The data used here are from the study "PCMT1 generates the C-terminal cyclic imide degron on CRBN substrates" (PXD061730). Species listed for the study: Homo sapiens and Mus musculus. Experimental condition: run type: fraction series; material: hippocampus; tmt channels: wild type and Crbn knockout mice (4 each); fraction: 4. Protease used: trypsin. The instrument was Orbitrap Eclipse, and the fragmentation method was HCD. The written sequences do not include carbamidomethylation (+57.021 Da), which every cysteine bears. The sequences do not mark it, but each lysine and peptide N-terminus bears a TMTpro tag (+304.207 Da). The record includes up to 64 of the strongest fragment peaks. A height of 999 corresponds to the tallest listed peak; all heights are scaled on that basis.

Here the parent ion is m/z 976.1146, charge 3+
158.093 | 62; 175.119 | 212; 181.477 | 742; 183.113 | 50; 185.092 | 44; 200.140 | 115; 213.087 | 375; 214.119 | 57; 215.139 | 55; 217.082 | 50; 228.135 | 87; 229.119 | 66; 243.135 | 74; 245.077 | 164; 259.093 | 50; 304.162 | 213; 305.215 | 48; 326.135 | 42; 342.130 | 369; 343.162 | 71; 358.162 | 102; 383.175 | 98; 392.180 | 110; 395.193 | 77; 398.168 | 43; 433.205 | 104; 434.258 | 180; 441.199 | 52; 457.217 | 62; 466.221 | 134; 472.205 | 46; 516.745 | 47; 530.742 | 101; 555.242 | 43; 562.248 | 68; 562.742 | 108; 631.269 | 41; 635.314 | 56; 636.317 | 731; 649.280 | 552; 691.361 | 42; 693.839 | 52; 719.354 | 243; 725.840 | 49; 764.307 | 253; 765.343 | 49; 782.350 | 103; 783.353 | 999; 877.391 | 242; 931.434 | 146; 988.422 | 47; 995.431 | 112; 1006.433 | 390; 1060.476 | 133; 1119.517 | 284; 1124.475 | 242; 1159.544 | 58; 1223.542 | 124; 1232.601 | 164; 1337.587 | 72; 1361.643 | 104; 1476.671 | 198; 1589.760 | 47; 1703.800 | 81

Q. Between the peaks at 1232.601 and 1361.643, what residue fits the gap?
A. The residue mass of glutamate (E) is 129.043, which matches the gap of 129.042.

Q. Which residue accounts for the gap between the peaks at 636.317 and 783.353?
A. gap=147.036; residue=methionine (M) with oxidation; residue mass=147.035

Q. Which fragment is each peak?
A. y1 +R at 175.119, y2 +E at 304.162, y3 +E at 433.205, y4 +E at 562.248, y5 +S at 649.280, y6 +D at 764.307, y7 +L at 877.391, y8 +E at 1006.433, y9 +L at 1119.517, y10 +L at 1232.601, y11 +E at 1361.643, y12 +D at 1476.671, y13 +I at 1589.760, y14 +N at 1703.800, b1 +E at 434.258, b3 +SD at 636.317, b4 +M[Oxidation] at 783.353, b6 +PD at 995.431, b7 +E at 1124.475, b8 +V at 1223.542, b9 +N at 1337.587, y1-NH3 at 158.093, y5-H2O at 631.269, y8-H2O at 988.422, b4-CH4SO at 719.354, b4-H2O at 765.343, b6-CH4SO at 931.434, b7-CH4SO at 1060.476, b8-CH4SO at 1159.544, int(PD-CO) at 185.092, int(NI-CO) at 200.140, int(PD) at 213.087, int(VN) at 214.119, int(EL-CO) at 215.139, int(SE) at 217.082, int(NI) at 228.135, int(EV) at 229.119, int(EL) at 243.135, int(DE) at 245.077, int(EE) at 259.093, int(PDE) at 342.130, int(EVN) at 343.162, int(IDE) at 358.162, int(PDEV) at 441.199, int(NIDE) at 472.205, int(PDEVN) at 555.242, intact tag at 305.215

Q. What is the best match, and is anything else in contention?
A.
* ESDM[Oxidation]PDEVNIDELLELDSEEER (high)

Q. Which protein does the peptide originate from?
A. Protein phosphatase 1 regulatory subunit 14A (Ppp1r14a, Q91VC7, Mus musculus), residues 68 to 89.

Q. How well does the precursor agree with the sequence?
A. Computed m/z 976.1155, giving -0.9 ppm error.

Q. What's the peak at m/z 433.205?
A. mz=433.205; ion=y3; description=the last 3 residues (EER), charge 1+

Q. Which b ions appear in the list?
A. b1, b3, b4, b6, b7, b8 and b9.